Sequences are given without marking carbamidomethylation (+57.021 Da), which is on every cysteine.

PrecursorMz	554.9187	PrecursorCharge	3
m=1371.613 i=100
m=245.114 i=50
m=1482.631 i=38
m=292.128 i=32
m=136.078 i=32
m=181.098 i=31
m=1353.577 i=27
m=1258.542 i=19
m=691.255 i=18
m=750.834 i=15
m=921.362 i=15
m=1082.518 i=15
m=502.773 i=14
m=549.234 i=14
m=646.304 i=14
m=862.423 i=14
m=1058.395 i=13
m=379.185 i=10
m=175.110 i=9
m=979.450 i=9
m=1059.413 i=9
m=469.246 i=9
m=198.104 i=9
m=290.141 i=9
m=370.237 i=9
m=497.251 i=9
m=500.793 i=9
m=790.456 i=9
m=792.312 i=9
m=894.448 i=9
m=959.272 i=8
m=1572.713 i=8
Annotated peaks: 290.141 -> y2; 691.255 -> y6; 792.312 -> y7; 921.362 -> y8; 1058.395 -> y9; 1258.542 -> y11; 1371.613 -> y12; 292.128 -> b2; 1353.577 -> y12-18; 1482.631 -> y13-17; 549.234 -> precursor-17^3; 136.078 -> imm Y
Hits: {"YQLSIHETNDGDDR": 0.99}
Modifications: none | Molecular formula: C68H103N21O28 | Explained intensity: 55% | Cleavages seen: 7 of 13 | Neutral mass: 1661.734 Da | Residues whose order the peaks leave open: Y1-Q2, S4-I5, N9-D12, D13-R14

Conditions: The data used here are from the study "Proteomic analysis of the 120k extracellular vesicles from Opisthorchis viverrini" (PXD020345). The sample under study is from Opisthorchis viverrini. Vesicles from adult fluke culture medium purified by ultracentrifugation and an iodixanol gradient; trypsin shaving, sonication cargo release, Triton/SDS membrane solubilisation; in-gel digestion (5 slices); Eksigent nanoLC C18, TripleTOF 6600, positive mode, information-dependent acquisition. Conditions of this sample: material: 120k extracellular vesicles from adult worm excretory/secretory products; medium: RPMI 1640 with 1% glucose; fraction: gel slice 1. Cleavage enzyme: trypsin. Spectra from TripleTOF 6600.